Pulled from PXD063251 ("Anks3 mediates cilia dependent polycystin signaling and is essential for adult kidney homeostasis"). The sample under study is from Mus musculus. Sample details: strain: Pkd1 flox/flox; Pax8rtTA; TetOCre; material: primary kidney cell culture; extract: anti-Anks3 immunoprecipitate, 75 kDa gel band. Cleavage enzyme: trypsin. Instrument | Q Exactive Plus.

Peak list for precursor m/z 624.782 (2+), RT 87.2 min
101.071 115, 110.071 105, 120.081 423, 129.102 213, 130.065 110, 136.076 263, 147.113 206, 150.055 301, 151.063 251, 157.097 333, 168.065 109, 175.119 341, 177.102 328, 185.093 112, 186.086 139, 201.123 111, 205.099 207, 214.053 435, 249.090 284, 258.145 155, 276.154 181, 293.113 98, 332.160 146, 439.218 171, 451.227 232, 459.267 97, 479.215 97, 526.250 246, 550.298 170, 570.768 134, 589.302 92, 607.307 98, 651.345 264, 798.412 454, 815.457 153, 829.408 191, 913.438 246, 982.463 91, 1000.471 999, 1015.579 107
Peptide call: TM[Oxidation]SDFTVFER, 99%
PTMs: oxidation on M2 | Formula: C54H81N13O19S | Calculated monoisotopic mass: 1247.5492 Da | Matched intensity: 41% | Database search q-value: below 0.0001 | Neutral mass: 1247.549 Da
Assignments: 1000.47: y8+ | 798.41: y6+ | 120.08: imm. F | 175.12: y1+ | 249.09: b2+ | 651.35: y5+ | 913.44: y7+ | 451.23: y3+ | 550.30: y4+ | 185.09: b2-CH4SO+ | 982.46: y8-H2O+